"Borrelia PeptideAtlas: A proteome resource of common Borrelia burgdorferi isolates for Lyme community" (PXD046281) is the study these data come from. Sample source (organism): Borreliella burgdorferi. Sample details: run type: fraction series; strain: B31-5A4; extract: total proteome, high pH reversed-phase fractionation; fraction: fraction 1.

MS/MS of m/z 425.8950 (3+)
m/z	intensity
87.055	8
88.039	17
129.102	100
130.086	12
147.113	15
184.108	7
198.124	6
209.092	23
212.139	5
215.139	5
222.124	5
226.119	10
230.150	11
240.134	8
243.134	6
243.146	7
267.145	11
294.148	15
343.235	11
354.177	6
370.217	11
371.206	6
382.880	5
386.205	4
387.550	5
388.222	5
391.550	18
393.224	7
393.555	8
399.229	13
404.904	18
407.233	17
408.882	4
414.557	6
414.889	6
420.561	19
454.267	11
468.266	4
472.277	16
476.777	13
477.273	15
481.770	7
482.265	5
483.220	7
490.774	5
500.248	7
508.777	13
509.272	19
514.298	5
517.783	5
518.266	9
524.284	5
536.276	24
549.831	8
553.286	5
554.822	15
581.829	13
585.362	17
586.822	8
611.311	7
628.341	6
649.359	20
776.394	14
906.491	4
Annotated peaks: nothing assigned
Leading candidate: unknown